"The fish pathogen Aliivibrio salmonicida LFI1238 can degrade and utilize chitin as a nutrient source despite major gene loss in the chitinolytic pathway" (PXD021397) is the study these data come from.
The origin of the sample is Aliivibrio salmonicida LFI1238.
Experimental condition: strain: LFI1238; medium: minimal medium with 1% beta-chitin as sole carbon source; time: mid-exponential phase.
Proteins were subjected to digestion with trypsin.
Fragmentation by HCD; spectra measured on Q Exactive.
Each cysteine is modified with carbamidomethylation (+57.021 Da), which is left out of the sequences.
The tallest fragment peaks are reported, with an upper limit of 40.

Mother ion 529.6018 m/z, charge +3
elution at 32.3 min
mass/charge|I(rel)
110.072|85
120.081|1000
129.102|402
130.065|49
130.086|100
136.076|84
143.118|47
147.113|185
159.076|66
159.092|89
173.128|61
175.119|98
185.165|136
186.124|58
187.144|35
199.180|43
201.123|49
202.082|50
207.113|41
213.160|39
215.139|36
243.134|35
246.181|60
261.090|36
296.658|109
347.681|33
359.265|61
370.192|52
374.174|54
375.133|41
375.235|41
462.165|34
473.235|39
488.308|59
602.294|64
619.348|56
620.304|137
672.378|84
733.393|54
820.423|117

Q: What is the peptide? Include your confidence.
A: GGKETFFSNMELVK (99%)

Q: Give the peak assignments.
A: 120.081 -> F immonium; 129.102 -> y1-H2O; 130.086 -> y1-NH3; 147.113 -> y1; 185.165 -> internal-LV-CO; 186.124 -> internal-GK; 202.082 -> internal-SN; 213.160 -> internal-LV; 215.139 -> internal-EL-CO; 243.134 -> internal-EL; 246.181 -> y2; 261.090 -> internal-ME; 359.265 -> y3; 374.174 -> internal-MEL; 375.133 -> internal-NME; 462.165 -> internal-SNME; 473.235 -> b5; 488.308 -> y4; 602.294 -> b6-H2O; 619.348 -> y5; 620.304 -> b6; 733.393 -> y6; 820.423 -> y7